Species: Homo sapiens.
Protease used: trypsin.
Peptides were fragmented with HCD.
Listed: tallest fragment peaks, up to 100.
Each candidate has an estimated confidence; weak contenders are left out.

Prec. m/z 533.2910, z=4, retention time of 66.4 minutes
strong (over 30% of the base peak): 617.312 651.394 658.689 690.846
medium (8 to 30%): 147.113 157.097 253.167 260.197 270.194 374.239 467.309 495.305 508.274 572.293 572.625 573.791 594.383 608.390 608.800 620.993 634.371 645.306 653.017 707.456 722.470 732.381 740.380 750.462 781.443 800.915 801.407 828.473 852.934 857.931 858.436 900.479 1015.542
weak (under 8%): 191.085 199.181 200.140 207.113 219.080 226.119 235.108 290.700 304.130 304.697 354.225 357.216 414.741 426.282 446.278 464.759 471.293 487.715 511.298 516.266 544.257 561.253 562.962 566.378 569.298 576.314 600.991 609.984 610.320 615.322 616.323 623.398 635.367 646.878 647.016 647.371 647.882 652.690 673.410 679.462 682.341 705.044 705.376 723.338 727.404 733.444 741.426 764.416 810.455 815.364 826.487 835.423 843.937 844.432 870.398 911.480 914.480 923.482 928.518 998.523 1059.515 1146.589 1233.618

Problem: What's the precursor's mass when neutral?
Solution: The value is 2129.135 Da, the product of (m/z − 1.00728) and 4.

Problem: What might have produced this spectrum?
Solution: (+43.01)-ILRPQVFSMSFNRHNLK - very high, 99%

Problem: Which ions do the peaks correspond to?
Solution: 147.113 [y1]; 260.197 [y2]; 374.239 [y3]; 511.298 [y4]; 781.443 [y6]; 928.518 [y7]; 464.759 [y7^2]; 1015.542 [y8]; 508.274 [y8^2]; 1146.589 [y9]; 573.791 [y9^2]; 1233.618 [y10]; 617.312 [y10^2]; 690.846 [y11^2]; 740.380 [y12^2]; 852.934 [y14^2]; 620.993 [y15^3]; 658.689 [y16^3]; 157.097 [b1]; 426.282 [b3]; 651.394 [b5]; 750.462 [b6]; 732.381 [b12^2]; 357.216 [y3-NH3]; 764.416 [y6-NH3]; 911.480 [y7-NH3]; 998.523 [y8-NH3]; 608.800 [y10-NH3^2]; 843.937 [y14-H2O^2]; 253.167 [b4-H2O^2]; 634.371 [b5-NH3]; 623.398 [a5]; 722.470 [a6]; 191.085 [int(SM-CO)]; 207.113 [int(FS-CO)]; 219.080 [int(SM)]; 226.119 [int(PQ)]; 235.108 [int(FS)]; 270.194 [int(LR)]; 495.305 [int(LRPQ)]

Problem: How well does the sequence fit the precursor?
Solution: The m/z should be 533.2902 in theory, so the error is +1.5 ppm.

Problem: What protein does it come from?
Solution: RecQ-like DNA helicase BLM (BLM, P54132), residues 847 to 863.

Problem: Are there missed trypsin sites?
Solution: 1 missed, following R13.

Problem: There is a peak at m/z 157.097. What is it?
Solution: Assignment for m/z 157.097: b1, i.e. the first residue (I), charge 1+.